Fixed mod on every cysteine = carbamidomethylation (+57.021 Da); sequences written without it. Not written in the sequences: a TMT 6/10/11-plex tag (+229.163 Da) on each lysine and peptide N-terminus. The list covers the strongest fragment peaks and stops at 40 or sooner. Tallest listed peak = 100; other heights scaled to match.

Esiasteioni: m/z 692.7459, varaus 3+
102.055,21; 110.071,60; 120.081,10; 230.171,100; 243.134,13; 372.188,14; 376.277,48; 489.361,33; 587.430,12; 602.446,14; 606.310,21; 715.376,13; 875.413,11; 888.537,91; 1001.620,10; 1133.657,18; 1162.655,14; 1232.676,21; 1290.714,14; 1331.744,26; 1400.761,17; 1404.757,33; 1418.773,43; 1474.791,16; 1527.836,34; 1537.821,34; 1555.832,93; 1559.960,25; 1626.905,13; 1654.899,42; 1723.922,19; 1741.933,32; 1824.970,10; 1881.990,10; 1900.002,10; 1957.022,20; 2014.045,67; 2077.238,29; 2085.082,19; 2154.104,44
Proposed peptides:
  KWDICAGNAILK 99%
Modified residues: only the fixed ones; Elemental formula: C86[13C]12H161N20[15N]3O23S; Theoretical neutral mass: 2075.2170 Da; Intensity explained: 27%; Cleavages seen: 6 of 11; Protein: Golgi-resident adenosine 3',5'-bisphosphate 3'-phosphatase (BPNT2, Q9NX62); Taxon: Homo sapiens; Neutral mass: 2075.216 Da
Labelled peaks:
102.055,21 [?]; 110.071,60 [?]; 120.081,10 [?]; 230.171,100 [tag ion]; 243.134,13 [?]; 372.188,14 [?]; 376.277,48 [y1]; 489.361,33 [y2]; 587.430,12 [b1]; 602.446,14 [y3]; 606.310,21 [?]; 715.376,13 [?]; 875.413,11 [?]; 888.537,91 [b3]; 1001.620,10 [b4]; 1133.657,18 [?]; 1162.655,14 [?]; 1232.676,21 [?]; 1290.714,14 [?]; 1331.744,26 [?]; 1400.761,17 [?]; 1404.757,33 [?]; 1418.773,43 [?]; 1474.791,16 [b9]; 1527.836,34 [?]; 1537.821,34 [?]; 1555.832,93 [?]; 1559.960,25 [?]; 1626.905,13 [?]; 1654.899,42 [?]; 1723.922,19 [?]; 1741.933,32 [?]; 1824.970,10 [?]; 1881.990,10 [?]; 1900.002,10 [?]; 1957.022,20 [?]; 2014.045,67 [?]; 2077.238,29 [?]; 2085.082,19 [?]; 2154.104,44 [?]

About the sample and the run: Organism of origin: Homo sapiens. The sample: strain: iPSC line with NKX2-1 GFP and SFTPC tdTomato reporters; material: iPSC-derived alveolar epithelial type 2 cells; genotype: doxycycline-inducible KRAS G12D in AAVS1; extract: whole proteome; tmt mix: doxycycline vs vehicle. Enzyme used for proteolysis: trypsin. The spectra were recorded on Q Exactive HF-X. Processing: isotope clusters collapsed and converted to charge 1; other peaks left as measured.